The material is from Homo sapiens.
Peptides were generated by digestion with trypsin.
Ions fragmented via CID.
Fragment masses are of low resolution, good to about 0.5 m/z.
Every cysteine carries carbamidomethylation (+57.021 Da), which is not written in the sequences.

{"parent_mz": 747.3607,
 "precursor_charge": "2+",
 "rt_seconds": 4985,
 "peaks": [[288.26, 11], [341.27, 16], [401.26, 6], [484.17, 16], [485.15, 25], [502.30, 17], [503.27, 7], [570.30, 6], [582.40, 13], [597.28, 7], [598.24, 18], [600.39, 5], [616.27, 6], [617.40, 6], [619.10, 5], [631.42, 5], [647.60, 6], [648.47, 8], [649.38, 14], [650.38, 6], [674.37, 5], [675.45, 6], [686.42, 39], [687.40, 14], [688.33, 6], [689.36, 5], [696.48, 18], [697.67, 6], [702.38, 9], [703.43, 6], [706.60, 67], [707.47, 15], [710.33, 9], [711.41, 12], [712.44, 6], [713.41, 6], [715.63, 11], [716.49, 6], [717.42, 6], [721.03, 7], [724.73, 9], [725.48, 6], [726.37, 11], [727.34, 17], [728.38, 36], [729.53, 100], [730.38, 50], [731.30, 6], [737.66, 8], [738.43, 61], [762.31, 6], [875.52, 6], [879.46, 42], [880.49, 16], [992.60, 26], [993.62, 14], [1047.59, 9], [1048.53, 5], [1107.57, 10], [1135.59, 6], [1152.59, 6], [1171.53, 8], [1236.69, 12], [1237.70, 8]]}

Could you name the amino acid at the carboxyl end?
Arginine (R)

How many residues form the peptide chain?
Length: 12 residues.

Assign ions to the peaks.
* 288.26 = y2
* 401.26 = y3
* 649.38 = y5
* 879.46 = y7
* 992.60 = y8
* 1107.57 = y9
* 1236.69 = y10
* 619.10 = y10^2
* 631.42 = y5-18
* 484.17 = b4-18
* 485.15 = b4-17
* 597.28 = b5-18
* 598.24 = b5-17
* 726.37 = b6-18
* 727.34 = b6-17
* 502.30 = b4 or y4
* 738.43 = prec-18^2
* 650.38 = y5 M+1
* 880.49 = y7 M+1
* 993.62 = y8 M+1
* 1237.70 = y10 M+1

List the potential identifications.
QEEDLETM[Oxidation]TILR [very strong, 99%]

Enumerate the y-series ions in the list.
y2, y3, y5, y7, y8, y9 and y10.

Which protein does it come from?
Optineurin (OPTN, Q96CV9), residues 454 to 465.

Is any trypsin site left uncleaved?
There are none.

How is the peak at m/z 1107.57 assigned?
At m/z 1107.57 the ion is y9, which denotes the last 9 residues (DLETMTILR), charge 1+.